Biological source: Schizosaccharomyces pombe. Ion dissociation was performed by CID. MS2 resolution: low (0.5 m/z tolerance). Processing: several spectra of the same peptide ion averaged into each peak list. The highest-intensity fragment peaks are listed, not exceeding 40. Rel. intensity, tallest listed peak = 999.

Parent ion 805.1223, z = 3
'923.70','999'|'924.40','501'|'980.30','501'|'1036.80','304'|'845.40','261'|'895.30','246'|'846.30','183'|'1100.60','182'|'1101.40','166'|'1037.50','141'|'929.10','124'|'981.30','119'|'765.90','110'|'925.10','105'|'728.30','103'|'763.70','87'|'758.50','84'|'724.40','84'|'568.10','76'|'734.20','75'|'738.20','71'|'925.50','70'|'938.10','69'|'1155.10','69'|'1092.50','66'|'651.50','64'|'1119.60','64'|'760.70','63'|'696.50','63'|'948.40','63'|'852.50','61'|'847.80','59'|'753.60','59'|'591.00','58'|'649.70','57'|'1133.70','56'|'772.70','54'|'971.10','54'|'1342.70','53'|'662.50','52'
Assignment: VNQLLGVVSLTDIISVLYAHMK
Estimated confidence: 90%
Mods: none
Chemical formula: C110H185N27O31S
Calculated monoisotopic mass: 2412.3451 Da
Matched intensity: 49%
Protein's organism: Schizosaccharomyces pombe
Order taken from the database: V1-N2, V8-I14, S15-K22
Labelled peaks: y17^2 923.70, y18^2 980.30, y19^2 1036.80, y15^2 845.40, y16^2 895.30, y20^2 1100.60, y20-18^3 728.30, b7 724.40, y8 948.40, y18-18^2 971.10